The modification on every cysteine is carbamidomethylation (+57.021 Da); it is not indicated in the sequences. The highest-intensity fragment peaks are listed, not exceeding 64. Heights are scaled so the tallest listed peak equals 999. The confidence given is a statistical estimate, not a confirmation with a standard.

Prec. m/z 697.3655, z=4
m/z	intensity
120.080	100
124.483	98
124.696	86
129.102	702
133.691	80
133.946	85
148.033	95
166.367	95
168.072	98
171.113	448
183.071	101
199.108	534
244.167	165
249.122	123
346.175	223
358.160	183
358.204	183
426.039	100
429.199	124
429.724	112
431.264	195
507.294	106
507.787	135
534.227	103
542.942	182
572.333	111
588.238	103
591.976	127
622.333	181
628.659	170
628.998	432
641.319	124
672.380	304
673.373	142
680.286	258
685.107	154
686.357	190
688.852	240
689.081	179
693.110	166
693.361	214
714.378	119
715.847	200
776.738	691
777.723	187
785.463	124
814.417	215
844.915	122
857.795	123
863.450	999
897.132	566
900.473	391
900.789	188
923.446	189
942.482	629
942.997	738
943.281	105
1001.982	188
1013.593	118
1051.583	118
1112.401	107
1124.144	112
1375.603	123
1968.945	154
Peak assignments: y2 = 244.167; y3 = 358.204; y5 = 672.380; y6 = 785.463; y8 = 1013.593; y8^2 = 507.294; y10^2 = 622.333; y16^2 = 942.482; y16^3 = 628.659; y21^3 = 776.738; y22^3 = 814.417; y23^3 = 863.450; y24^3 = 897.132; b2 = 199.108; b3 = 346.175; b14^2 = 715.847; y1-H2O = 129.102; a2 = 171.113; p-NH3^4 = 693.110; internal TF = 249.122; internal ELD = 358.160; immonium F = 120.080; p-NH3^4 13C = 693.361
Interpretation: PTFLGMGAKPVDSELTELDIWKNPK (almost certain)
Modifications: none | Formula: C127H200N30O38S | Calculated mass: 2785.4361 Da | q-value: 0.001

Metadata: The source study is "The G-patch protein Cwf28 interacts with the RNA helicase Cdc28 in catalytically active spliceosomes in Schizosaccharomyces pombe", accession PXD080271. Sample source (organism): Schizosaccharomyces pombe. Experimental condition: strain: h- cwf28-TAP::KanMX4; genotype: Cwf28 C-terminally TAP-tagged; material: tandem affinity purification eluate from cells; treatment: bait: Cwf28-TAP; medium: YE + 5S, 32 °C; extract: tandem affinity purification, tryptic digest. The digesting enzyme was trypsin. The spectra come from LTQ Orbitrap Elite, and fragmentation was by HCD.